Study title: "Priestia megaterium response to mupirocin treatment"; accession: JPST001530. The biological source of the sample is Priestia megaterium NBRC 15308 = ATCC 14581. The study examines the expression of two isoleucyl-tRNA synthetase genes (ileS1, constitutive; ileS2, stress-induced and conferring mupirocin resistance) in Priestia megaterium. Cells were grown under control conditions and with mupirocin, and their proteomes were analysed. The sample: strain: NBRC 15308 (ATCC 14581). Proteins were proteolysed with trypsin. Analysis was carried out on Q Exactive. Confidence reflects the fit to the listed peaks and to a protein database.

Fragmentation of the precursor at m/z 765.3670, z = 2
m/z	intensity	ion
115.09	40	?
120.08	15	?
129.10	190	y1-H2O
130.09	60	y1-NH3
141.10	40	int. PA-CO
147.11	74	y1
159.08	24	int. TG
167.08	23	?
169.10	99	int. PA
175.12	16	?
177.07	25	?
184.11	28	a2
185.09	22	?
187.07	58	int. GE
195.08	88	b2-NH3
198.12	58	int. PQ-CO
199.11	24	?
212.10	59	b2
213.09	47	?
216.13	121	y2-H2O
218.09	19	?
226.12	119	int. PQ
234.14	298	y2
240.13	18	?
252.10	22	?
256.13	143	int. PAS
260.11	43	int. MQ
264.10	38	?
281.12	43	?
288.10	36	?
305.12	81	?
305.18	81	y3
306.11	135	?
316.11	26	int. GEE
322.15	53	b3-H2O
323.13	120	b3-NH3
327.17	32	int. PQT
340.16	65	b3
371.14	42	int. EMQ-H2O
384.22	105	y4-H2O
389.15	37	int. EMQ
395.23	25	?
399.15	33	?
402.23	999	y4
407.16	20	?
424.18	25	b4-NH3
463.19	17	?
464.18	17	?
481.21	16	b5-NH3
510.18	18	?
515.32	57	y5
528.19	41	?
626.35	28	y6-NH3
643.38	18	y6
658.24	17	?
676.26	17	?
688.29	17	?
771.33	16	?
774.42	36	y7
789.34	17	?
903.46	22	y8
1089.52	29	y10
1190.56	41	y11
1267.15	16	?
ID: NPQTGEEMQIPASK (0.99)
Precursor error: +0.2 ppm | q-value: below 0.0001 | Protein: DNA-binding protein (C3744_15255, A0A109GF46)